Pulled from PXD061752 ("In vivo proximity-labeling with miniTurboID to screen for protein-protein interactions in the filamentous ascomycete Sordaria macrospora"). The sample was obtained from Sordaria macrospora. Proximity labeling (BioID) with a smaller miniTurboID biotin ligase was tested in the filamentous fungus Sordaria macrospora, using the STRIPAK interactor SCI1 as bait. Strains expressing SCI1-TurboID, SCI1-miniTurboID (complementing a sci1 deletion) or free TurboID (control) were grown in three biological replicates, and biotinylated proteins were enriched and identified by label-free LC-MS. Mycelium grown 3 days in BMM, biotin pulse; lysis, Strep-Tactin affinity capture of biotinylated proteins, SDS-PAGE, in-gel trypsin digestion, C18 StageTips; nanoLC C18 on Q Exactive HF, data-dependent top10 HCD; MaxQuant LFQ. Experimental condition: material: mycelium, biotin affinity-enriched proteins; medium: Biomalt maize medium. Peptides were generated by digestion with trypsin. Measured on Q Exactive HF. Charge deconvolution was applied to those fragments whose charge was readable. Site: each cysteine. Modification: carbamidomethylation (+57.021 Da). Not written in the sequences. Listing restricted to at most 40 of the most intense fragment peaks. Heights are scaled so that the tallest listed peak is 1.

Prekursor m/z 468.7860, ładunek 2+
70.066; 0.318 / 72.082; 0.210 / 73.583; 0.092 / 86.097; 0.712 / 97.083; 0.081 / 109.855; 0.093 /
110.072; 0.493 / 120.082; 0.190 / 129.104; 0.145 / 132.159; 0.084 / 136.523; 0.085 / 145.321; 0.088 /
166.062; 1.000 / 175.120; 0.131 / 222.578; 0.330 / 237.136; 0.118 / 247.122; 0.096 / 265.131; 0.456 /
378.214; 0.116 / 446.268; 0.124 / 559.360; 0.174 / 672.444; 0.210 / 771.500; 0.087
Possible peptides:
1) (fo)-HVLILASR, 90%
Theoretical neutral mass: 935.5553 Da
Bonds covered: 5 of 7
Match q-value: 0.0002
Protein match: 40S ribosomal protein S7 (SMACR_06672, A0A8S8ZP33)
Position in protein: 95-102
Taxon: Sordaria macrospora
Residues the ladder does not order: L5-S7
What each peak is: 72.08: V immonium, 86.10: L/I immonium, 110.07: H immonium, 166.06: b1, 175.12: y1, 237.14: a2, 247.12: b2-H2O, 265.13: b2, 378.21: b3, 446.27: y4, 559.36: y5, 672.44: y6, 771.50: y7